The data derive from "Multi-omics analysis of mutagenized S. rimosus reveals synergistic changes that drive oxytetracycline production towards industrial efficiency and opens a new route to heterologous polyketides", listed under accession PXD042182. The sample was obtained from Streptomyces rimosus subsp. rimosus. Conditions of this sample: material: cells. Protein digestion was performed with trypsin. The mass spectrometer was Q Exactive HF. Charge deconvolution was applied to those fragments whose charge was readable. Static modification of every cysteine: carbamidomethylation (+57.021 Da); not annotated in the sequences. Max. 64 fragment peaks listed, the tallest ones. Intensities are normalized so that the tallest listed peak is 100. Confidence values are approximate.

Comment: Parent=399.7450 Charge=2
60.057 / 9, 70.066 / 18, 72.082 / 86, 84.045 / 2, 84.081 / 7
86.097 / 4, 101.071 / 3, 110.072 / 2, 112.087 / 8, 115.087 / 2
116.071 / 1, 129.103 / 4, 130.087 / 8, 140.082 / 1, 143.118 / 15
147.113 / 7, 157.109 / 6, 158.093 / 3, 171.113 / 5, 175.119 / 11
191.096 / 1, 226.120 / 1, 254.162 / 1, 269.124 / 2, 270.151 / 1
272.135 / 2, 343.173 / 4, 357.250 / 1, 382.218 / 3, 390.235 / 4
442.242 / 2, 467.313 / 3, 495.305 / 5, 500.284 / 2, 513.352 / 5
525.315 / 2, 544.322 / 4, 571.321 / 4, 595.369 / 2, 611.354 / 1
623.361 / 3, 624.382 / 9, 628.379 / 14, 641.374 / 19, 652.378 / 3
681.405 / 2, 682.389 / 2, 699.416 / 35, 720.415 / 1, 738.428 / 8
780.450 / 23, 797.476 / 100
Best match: VADRPIK 60% / VADRPLK 40%
Neutral mass: 797.475 Da
Fragment ions (best match): 147.113 -> y1 +K, 357.250 -> y3 +PI, 513.352 -> y4 +R, 628.379 -> y5 +D, 699.416 -> y6 +A, 171.113 -> b2 +VA, 442.242 -> b4 +DR, 270.151 -> b5++ +P, 652.378 -> b6 +I, 129.103 -> y1-H2O, 130.087 -> y1-NH3, 611.354 -> y5-NH3, 681.405 -> y6-H2O, 682.389 -> y6-NH3, 143.118 -> a2, 624.382 -> a6, 254.162 -> int(RP), 272.135 -> int(DR), 343.173 -> int(ADR), 70.066 -> Imm-P, 72.082 -> Imm-V, 84.081 -> Imm-K-NH3, 86.097 -> Imm-L/I, 112.087 -> Imm-R-NH3